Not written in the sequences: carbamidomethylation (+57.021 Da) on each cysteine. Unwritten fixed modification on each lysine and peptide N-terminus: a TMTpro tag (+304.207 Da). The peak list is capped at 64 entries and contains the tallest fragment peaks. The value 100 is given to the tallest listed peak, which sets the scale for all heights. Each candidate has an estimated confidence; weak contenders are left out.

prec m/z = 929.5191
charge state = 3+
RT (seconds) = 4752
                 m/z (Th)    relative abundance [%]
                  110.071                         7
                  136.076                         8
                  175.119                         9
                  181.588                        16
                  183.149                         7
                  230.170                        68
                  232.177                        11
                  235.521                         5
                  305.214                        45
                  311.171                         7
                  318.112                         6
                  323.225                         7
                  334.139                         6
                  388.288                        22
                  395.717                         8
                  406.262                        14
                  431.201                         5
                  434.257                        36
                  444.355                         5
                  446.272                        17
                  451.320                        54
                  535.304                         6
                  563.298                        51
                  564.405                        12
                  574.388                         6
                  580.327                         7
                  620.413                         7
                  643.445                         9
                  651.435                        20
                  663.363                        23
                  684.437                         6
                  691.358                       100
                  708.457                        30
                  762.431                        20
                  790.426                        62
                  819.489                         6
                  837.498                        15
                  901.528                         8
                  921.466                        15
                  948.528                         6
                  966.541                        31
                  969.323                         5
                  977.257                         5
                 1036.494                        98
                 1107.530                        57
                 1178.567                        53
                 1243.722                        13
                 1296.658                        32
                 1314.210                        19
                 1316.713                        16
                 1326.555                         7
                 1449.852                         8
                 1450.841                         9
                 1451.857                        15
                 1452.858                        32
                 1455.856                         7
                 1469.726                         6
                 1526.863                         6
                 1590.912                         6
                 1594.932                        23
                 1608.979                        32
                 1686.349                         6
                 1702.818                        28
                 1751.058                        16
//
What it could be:
- EEQVMDAAPIKEEGSLK [99%]
Modified residues: only the fixed ones
Formula: C103[13C]21H207N23[15N]6O39S
Calculated monoisotopic mass: 2785.5353 Da
Explained intensity: 63%
Cleavages seen: 14 of 16
Protein's organism: Mus musculus
Order not fixed by the main ion series: P9-K11
Identified fragments: 305.214 [intact tag], 318.112 [int MDA], 406.262 [a1], 434.257 [b1], 451.320 [y1], 535.304 [a2], 563.298 [b2], 564.405 [y2], 643.445 [int PIK], 651.435 [y3], 663.363 [a3], 691.358 [b3], 708.457 [y4], 762.431 [a4], 790.426 [b4], 819.489 [y5-H2O], 837.498 [y5], 901.528 [int PIKEE], 921.466 [b5], 948.528 [y6-H2O], 966.541 [y6], 1036.494 [b6], 1107.530 [b7], 1178.567 [b8], 1608.979 [y9], 1751.058 [y11]

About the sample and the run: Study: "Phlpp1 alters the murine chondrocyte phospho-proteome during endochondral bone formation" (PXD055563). Source species: Mus musculus. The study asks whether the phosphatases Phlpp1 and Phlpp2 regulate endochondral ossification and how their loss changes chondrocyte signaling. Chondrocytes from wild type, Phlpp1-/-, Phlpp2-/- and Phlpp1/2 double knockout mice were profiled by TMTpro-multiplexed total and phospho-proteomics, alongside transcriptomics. Conditions of this sample: material: chondrocytes; extract: total protein (unenriched); fraction: 07. Digestion of the proteins employed trypsin. Mass spectrometer: Orbitrap Fusion Lumos.